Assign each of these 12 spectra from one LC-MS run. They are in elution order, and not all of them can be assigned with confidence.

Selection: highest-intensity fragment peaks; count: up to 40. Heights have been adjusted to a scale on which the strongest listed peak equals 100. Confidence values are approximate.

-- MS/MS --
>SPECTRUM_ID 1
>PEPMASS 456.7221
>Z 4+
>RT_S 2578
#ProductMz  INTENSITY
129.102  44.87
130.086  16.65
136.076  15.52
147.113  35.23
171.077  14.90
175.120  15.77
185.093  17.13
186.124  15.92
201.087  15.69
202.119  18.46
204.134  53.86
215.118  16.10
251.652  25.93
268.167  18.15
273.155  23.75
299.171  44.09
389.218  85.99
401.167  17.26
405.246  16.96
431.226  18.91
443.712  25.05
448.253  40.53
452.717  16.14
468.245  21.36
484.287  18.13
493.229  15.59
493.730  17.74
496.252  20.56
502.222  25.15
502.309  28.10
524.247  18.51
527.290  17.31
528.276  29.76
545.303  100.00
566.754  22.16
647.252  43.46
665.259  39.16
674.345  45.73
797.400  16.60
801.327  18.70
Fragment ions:
m/z 147.113: y1 +K
m/z 204.134: y2 +G
m/z 448.253: y4 +SR[Deamidated]
m/z 545.303: y5 +P
m/z 273.155: y5++
m/z 665.259: b6
m/z 566.754: b11++
m/z 129.102: y1-H2O
m/z 130.086: y1-NH3
m/z 186.124: y2-H2O
m/z 431.226: y4-NH3
m/z 527.290: y5-H2O
m/z 528.276: y5-NH3
m/z 647.252: b6-H2O
m/z 801.327: b8-H2O
m/z 401.167: b8-H2O++
m/z 493.229: b10-H2O++
m/z 185.093: int PS
m/z 201.087: int AE
m/z 268.167: int PGI
m/z 468.245: int PGIAE
m/z 493.730: b10-H2O++ M+1
Ranking:
- ESSSHHPGIAEFPSR[Deamidated]GK (tentative)
Measured neutral mass: 1822.859 Da

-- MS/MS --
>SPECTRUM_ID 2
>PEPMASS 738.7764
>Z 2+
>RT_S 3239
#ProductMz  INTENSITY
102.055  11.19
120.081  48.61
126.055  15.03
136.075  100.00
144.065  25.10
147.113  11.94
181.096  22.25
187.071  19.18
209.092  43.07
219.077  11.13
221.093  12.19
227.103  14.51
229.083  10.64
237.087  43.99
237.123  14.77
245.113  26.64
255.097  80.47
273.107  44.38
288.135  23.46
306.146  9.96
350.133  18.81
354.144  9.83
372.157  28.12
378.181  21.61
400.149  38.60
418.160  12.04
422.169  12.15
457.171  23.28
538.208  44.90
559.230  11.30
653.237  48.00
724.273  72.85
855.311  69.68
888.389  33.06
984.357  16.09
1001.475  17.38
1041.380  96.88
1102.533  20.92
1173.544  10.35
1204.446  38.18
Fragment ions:
m/z 147.113: y1 +K
m/z 378.181: y3 +C[Carbamidomethyl]A
m/z 538.208: y4 +C[Carbamidomethyl]
m/z 653.237: y5 +D
m/z 724.273: y6 +A
m/z 855.311: y7 +M
m/z 984.357: y8 +E
m/z 1041.380: y9 +G
m/z 1204.446: y10 +Y
m/z 273.107: b2 +[Acetyl]-ET
m/z 255.097: b2-H2O
m/z 418.160: b3-H2O
m/z 144.065: a1
m/z 245.113: a2
m/z 187.071: int GE
m/z 221.093: int YG
m/z 350.133: int YGE
m/z 102.055: immonium E
m/z 136.075: immonium Y
Ranking:
- [Acetyl]-ETYGEMADC[Carbamidomethyl]C[Carbamidomethyl]AK (fairly confident)
Cleavages seen: 9 of 11; Protein's organism: Homo sapiens; Measured neutral mass: 1475.538 Da

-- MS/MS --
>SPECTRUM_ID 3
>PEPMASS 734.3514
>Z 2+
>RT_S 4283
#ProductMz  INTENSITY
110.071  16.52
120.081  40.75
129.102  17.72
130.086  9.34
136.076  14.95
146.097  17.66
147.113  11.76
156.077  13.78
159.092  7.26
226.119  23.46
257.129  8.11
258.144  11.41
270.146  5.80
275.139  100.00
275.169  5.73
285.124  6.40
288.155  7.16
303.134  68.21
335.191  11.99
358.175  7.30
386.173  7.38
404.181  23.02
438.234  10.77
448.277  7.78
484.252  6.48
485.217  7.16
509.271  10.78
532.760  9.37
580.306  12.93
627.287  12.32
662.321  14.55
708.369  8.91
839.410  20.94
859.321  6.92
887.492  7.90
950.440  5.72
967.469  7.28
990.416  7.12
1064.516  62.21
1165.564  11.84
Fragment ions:
m/z 147.113: y1 +K
m/z 275.169: y2 +Q
m/z 438.234: y3 +Y
m/z 509.271: y4 +A
m/z 580.306: y5 +A
m/z 708.369: y6 +Q
m/z 839.410: y7 +M
m/z 967.469: y8 +Q
m/z 1064.516: y9 +P
m/z 532.760: y9++
m/z 1165.564: y10 +T
m/z 303.134: b2 +[Delta:H(2)C(2)]-EF
m/z 404.181: b3 +T
m/z 129.102: y1-H2O
m/z 130.086: y1-NH3
m/z 258.144: y2-NH3
m/z 950.440: y8-NH3
m/z 285.124: b2-H2O
m/z 386.173: b3-H2O
m/z 275.139: a2
m/z 226.119: int PQ
m/z 485.217: int PQMQ
m/z 627.287: int PQMQAA
m/z 120.081: immonium F
m/z 136.076: immonium Y
Ranking:
- [Delta:H(2)C(2)]-EFTPQMQAAYQK (leaning)
Measured neutral mass: 1466.688 Da

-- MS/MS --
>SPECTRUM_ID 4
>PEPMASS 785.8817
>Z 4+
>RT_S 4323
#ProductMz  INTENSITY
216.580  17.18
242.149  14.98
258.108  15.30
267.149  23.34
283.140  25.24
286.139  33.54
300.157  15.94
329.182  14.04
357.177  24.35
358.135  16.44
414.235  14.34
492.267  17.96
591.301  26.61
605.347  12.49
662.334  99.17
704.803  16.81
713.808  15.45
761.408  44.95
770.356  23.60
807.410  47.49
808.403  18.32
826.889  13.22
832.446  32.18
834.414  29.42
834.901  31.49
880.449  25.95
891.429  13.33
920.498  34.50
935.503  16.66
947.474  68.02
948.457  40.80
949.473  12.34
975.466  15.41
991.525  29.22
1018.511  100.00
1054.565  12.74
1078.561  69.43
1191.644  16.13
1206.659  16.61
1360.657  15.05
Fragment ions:
m/z 591.301: y4
m/z 662.334: y5 +A
m/z 761.408: y6 +V
m/z 832.446: y7 +A
m/z 947.474: y8 +D
m/z 1018.511: y9 +A
m/z 1360.657: y12 +DNI
m/z 713.808: b14++
m/z 770.356: b15++ +L
m/z 826.889: b16++ +L
m/z 948.457: b18++ +QD
m/z 704.803: b14-H2O++
m/z 242.149: int LQ
m/z 258.108: int ADA
m/z 286.139: int DAV
m/z 300.157: int IAD
m/z 357.177: int LQD
m/z 358.135: int QDN
Ranking:
- TPGAVNAC[Carbamidomethyl]HLSC[Carbamidomethyl]SALLQDNIADAVAC[Carbamidomethyl]AK[Carbamidomethyl]R (tentative)
Measured neutral mass: 3139.498 Da

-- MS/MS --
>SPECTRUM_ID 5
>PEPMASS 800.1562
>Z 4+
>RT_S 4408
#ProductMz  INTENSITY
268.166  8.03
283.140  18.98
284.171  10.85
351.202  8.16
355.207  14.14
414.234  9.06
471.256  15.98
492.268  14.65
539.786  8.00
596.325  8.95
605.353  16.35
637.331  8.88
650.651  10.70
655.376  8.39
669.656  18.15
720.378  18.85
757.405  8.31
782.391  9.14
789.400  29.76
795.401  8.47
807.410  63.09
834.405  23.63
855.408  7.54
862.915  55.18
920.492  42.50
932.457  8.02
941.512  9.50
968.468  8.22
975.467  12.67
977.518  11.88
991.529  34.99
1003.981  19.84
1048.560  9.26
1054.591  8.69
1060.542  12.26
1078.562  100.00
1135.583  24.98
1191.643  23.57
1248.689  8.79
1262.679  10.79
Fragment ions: no assignments
Ranking: unassigned
Measured neutral mass: 3196.596 Da

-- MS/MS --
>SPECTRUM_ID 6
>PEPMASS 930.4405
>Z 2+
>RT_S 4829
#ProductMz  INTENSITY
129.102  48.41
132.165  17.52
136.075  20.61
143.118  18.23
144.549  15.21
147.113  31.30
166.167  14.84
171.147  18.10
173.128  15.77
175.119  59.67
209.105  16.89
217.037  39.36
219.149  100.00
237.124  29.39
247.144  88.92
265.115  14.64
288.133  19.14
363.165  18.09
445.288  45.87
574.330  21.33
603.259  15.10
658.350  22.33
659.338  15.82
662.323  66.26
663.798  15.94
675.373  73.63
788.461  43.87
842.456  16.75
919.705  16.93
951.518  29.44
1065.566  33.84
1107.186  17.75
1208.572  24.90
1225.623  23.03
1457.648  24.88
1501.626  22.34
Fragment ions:
m/z 175.119: y1 +R
m/z 445.288: y3 +LR[Deamidated]
m/z 574.330: y4 +E
m/z 675.373: y5 +T
m/z 788.461: y6 +I
m/z 951.518: y7 +Y
m/z 1065.566: y8 +N
m/z 247.144: b2 +VF
m/z 658.350: y5-NH3
m/z 1208.572: y9-NH3
m/z 219.149: a2
m/z 136.075: immonium Y
Ranking:
- VFLDC[Carbamidomethyl]C[Carbamidomethyl]NYITELR[Deamidated]R (fairly confident)
Cleavages seen: 8 of 13; Protein's organism: Homo sapiens; Measured neutral mass: 1858.866 Da

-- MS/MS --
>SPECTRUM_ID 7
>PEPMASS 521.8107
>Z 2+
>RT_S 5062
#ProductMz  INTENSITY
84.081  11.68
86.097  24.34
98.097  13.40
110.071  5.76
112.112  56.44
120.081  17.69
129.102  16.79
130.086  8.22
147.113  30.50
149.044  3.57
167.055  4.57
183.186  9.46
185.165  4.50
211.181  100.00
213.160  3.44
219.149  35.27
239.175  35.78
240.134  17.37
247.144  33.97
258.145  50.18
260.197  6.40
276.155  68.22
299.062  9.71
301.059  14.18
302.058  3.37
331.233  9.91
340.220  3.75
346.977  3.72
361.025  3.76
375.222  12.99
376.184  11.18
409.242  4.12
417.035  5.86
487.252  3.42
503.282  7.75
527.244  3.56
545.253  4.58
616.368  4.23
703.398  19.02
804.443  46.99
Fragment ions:
m/z 147.113: y1 +K
m/z 260.197: y2 +I
m/z 331.233: y3 +A
m/z 503.282: y5 +GD
m/z 616.368: y6 +L
m/z 703.398: y7 +S
m/z 804.443: y8 +T
m/z 239.175: b2 +[Delta:H(2)C(2)]-VL
m/z 340.220: b3 +T
m/z 129.102: y1-H2O
m/z 130.086: y1-NH3
m/z 409.242: b4-H2O
m/z 98.097: a1
m/z 211.181: a2
m/z 240.134: int SLG-H2O
m/z 258.145: int SLG
m/z 84.081: immonium K-NH3
m/z 86.097: immonium L/I
Ranking:
- [Delta:H(2)C(2)]-VLTSLGDAIK (fairly confident)
Cleavages seen: 7 of 9; Protein's organism: Homo sapiens; Measured neutral mass: 1041.607 Da

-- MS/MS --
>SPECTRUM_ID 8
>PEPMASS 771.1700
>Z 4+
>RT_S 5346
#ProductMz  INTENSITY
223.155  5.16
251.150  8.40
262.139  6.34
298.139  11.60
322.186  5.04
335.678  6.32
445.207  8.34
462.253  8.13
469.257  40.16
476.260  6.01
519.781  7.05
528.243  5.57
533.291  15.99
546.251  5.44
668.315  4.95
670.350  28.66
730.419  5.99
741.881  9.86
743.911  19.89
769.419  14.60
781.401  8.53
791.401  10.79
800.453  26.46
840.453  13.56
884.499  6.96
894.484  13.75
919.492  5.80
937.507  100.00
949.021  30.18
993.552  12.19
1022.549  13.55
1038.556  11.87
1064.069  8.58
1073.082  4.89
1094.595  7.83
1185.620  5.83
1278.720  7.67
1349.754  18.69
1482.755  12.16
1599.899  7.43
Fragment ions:
m/z 262.139: y2 +DK
m/z 462.253: y4 +SL
m/z 533.291: y5 +A
m/z 670.350: y6 +H
m/z 335.678: y6++
m/z 769.419: y7 +V
m/z 840.453: y8 +A
m/z 937.507: y9 +P
m/z 469.257: y9++
m/z 1038.556: y10 +T
m/z 519.781: y10++
m/z 1185.620: y11 +F
m/z 1482.755: y14 +PAE
m/z 741.881: y14++
m/z 668.315: b5
m/z 781.401: b6 +L
m/z 894.484: b7 +L
m/z 993.552: b8 +V
m/z 1094.595: b9 +T
m/z 1278.720: b11 +LA
m/z 1349.754: b12 +A
m/z 743.911: b13++ +H
m/z 1599.899: b14 +L
m/z 800.453: b14++
m/z 884.499: b16++ +PA
m/z 949.021: b17++ +E
m/z 1022.549: b18++ +F
m/z 1073.082: b19++ +T
m/z 919.492: y9-H2O
m/z 1064.069: b19-H2O++
m/z 223.155: int HL-CO
m/z 251.150: int HL
m/z 298.139: int PAE
m/z 322.186: int AHL
m/z 445.207: int PAEF
m/z 476.260: int PAVHA
m/z 546.251: int PAEFT
Ranking:
- LLSH[Carbamidomethyl]C[Carbamidomethyl]LLVTLAAHLPAEFTPAVHASLDK (tentative)
- [Carbamidomethyl]-LLSHC[Carbamidomethyl]LLVTLAAHLPAEFTPAVHASLDK (doubtful)
Measured neutral mass: 3080.651 Da

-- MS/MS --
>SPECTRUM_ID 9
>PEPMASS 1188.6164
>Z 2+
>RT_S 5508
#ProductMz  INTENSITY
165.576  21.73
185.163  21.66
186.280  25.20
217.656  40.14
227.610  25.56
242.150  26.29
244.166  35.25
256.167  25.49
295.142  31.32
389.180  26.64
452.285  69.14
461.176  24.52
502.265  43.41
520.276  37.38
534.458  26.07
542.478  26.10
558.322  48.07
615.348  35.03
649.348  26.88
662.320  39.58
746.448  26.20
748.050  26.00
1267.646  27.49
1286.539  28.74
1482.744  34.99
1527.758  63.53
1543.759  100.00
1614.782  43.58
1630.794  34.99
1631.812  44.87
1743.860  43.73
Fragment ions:
m/z 244.166: y2 +PK
m/z 558.322: y5 +VTN
m/z 1267.646: y12
m/z 1543.759: y14 +P[Oxidation]Y
m/z 1630.794: y15 +S
m/z 1743.860: y16 +L
m/z 520.276: b5
m/z 746.448: b7 +LL
m/z 502.265: b5-H2O
m/z 615.348: b6-H2O
m/z 256.167: int IAA
Ranking:
- YTIAALLSP[Oxidation]YSYSTTAVVTNPK (tentative)
Measured neutral mass: 2375.218 Da

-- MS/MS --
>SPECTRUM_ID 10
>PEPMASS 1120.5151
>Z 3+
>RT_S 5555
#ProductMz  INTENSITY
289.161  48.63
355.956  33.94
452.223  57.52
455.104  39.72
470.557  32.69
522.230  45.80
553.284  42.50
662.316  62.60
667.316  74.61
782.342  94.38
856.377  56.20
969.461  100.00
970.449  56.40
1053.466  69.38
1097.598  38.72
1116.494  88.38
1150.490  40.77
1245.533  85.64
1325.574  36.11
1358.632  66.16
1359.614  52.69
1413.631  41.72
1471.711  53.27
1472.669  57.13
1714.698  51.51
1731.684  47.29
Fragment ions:
m/z 289.161: y2 +NR
m/z 452.223: y3 +Y
m/z 667.316: y5 +NT
m/z 782.342: y6 +D
m/z 1053.466: y8 +N[Deamidated]R
m/z 1325.574: y11 +SAN
m/z 1359.614: y23++
m/z 856.377: b8
m/z 969.461: b9 +I
m/z 1116.494: b10 +M[Oxidation]
m/z 1245.533: b11 +E
m/z 1358.632: b12 +I
m/z 1471.711: b13 +L
m/z 1150.490: y9-NH3
m/z 1714.698: y15-NH3
m/z 522.230: b5-H2O
Ranking:
- DSHSLTTNIM[Oxidation]EILRGDFSSANN[Deamidated]RDNTYNR selected as M+1 (tentative)
- DSHSLTTNIM[Oxidation]EILRGDFSSAN[Deamidated]NRDNTYNR selected as M+1 (doubtful)
Protein's organism: Homo sapiens; Measured neutral mass: 3358.523 Da (M+1 peak)

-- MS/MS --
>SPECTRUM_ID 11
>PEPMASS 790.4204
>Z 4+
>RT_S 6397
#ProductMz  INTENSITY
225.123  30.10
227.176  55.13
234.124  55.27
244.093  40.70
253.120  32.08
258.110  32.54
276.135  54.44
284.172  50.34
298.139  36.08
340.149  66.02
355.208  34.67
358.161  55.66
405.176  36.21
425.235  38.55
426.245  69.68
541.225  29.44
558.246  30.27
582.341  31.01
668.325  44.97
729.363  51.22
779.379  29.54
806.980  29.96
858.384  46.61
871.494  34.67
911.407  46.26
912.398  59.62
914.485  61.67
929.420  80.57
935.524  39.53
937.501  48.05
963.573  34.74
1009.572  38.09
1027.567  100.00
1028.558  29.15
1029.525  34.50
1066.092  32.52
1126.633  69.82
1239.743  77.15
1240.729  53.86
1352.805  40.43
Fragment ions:
m/z 284.172: y2 +HK
m/z 355.208: y3 +A
m/z 426.245: y4 +A
m/z 582.341: y6 +GV
m/z 729.363: y7 +M[Oxidation]
m/z 914.485: y8 +K[Carbamidomethyl]
m/z 1027.567: y9 +I
m/z 1126.633: y10 +V
m/z 1239.743: y11 +L
m/z 1352.805: y12 +I
m/z 806.980: y14++ +FL
m/z 871.494: y15++ +E
m/z 935.524: y16++ +Q
m/z 1066.092: y18++ +NF
m/z 358.161: b3 +ELD
m/z 858.384: b8
m/z 929.420: b9 +A
m/z 963.573: y9-CH4SO
m/z 225.123: b2-H2O
m/z 340.149: b3-H2O
m/z 668.325: b6-H2O
m/z 911.407: b9-H2O
m/z 912.398: b9-NH3
m/z 227.176: int LI
m/z 244.093: int DGA
m/z 258.110: int QE
m/z 276.135: int FQ
m/z 405.176: int FQE
Ranking:
- ELDINTDGAVNFQEFLILVIK[Carbamidomethyl]M[Oxidation]GVAAHK (fairly confident)
Cleavages seen: 17 of 27; Protein's organism: Homo sapiens; Measured neutral mass: 3157.652 Da

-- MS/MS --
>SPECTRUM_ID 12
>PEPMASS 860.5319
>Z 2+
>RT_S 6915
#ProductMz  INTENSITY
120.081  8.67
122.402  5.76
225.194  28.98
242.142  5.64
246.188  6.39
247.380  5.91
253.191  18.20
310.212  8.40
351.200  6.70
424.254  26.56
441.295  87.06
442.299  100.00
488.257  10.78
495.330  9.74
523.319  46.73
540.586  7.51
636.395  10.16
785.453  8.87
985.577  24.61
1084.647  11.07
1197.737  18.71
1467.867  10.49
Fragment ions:
m/z 351.200: y3 +FGK
m/z 488.257: y4 +H
m/z 785.453: y7 +LAI
m/z 985.577: y9 +TV
m/z 1084.647: y10 +V
m/z 1197.737: y11 +L
m/z 1467.867: y14 +GNV
m/z 253.191: b2 +[Delta:H(2)C(2)]-LL
m/z 310.212: b3 +G
m/z 424.254: b4 +N
m/z 523.319: b5 +V
m/z 636.395: b6 +L
m/z 225.194: a2
m/z 495.330: a5
m/z 120.081: immonium F
Ranking:
- [Delta:H(2)C(2)]-LLGNVLVTVLAIHFGK (fairly confident)
Cleavages seen: 9 of 15; Measured neutral mass: 1719.049 Da

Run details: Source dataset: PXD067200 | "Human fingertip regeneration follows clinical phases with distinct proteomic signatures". The sample analysed here came from Homo sapiens. Human fingertip amputations were treated with a silicone finger cap with a reservoir from which wound fluid was collected at regular intervals during regeneration. Wound fluid proteomes were profiled by gel-based LC-MS/MS to characterize four clinically defined regeneration phases (coagulation, hypergranulation, proliferation, epithelialization). Each wound fluid sample was separated on a gel and cut into several regions that were measured separately. The sample: material: wound fluid; clinical group: fingertip amputation wound; treatment: silicone finger cap. The protein sample was treated with trypsin for digestion. The mass spectrometer was Q Exactive HF.